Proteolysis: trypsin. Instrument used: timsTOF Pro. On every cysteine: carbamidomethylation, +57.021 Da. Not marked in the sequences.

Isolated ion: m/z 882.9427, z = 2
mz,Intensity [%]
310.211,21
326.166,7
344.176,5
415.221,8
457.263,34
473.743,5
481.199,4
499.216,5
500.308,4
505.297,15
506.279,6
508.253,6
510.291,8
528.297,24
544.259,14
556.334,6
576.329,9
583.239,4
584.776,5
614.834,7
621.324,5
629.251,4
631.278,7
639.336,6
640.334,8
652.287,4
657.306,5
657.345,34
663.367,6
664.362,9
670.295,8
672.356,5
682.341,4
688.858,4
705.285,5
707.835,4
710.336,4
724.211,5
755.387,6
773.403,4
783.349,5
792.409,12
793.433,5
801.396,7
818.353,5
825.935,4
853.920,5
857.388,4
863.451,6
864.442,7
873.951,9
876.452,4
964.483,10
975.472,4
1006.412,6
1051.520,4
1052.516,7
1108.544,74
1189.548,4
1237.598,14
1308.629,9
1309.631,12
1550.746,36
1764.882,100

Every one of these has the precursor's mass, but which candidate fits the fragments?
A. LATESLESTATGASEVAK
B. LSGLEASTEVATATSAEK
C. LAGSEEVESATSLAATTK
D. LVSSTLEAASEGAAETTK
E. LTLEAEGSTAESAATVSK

Answer: E, LTLEAEGSTAESAATVSK. Matching b and y ions: 1 for A, 0 for B, 0 for C, 0 for D and 16 for E.

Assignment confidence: 0.99
Peak identities: b3-H2O = 310.211, internal TLEA = 415.221, b4 = 457.263, y10-H2O++ = 473.743, a5 = 500.308, y5 = 505.297, b5-H2O = 510.291, b5 = 528.297, y6 = 576.329, b6-H2O = 639.336, b6 = 657.345, y7 = 663.367, y15-H2O++ = 710.336, a8 = 773.403, y8 = 792.409, b8 = 801.396, y9 = 863.451, parent-H2O++ = 873.951, y10 = 964.483, y11 = 1051.520, y12 = 1108.544, b12 = 1189.548, y13 = 1237.598, y14 = 1308.629, y14 isotope = 1309.631, y16 = 1550.746, parent = 1764.882